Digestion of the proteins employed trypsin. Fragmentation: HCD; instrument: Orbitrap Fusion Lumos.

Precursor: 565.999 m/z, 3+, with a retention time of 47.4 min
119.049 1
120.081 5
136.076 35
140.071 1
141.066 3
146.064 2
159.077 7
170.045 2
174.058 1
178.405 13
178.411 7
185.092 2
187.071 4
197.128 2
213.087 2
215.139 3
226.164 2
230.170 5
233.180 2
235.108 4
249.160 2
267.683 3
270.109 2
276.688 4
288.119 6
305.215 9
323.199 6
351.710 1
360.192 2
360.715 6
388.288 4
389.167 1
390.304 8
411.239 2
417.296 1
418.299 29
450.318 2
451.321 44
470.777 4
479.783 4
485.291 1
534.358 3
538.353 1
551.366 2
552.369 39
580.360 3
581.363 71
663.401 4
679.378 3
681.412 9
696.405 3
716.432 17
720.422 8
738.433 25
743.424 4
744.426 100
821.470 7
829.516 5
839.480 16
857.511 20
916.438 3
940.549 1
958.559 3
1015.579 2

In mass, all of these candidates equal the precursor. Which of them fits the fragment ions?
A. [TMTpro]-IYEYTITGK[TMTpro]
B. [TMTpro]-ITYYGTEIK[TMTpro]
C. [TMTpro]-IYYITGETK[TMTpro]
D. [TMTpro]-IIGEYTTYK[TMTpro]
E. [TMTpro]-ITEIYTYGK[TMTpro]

Choice C, [TMTpro]-IYYITGETK[TMTpro]. Matched ions (b and y): 4 for A, 3 for B, 13 for C, 3 for D and 3 for E.

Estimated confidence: 99%
Peak annotations:
136.076,imm. Y
141.066,internal TG-H2O
159.077,internal TG
187.071,internal GE
197.128,internal IT-H2O
215.139,internal IT
226.164,y1++
267.683,y2-H2O++
270.109,internal TGE-H2O
276.688,y2++
288.119,internal TGE
305.215,whole tag
360.715,y4-H2O++
389.167,internal TGET
390.304,a1+
411.239,y5-H2O++
418.299,b1+
451.321,y1+
534.358,y2-H2O+
552.369,y2+
581.363,b2+
663.401,y3-H2O+
681.412,y3+
716.432,a3+
720.422,y4-H2O+
738.433,y4+
744.426,b3+
821.470,y5-H2O+
829.516,a4+
839.480,y5+
857.511,b4+
940.549,b5-H2O+
958.559,b5+
1015.579,b6+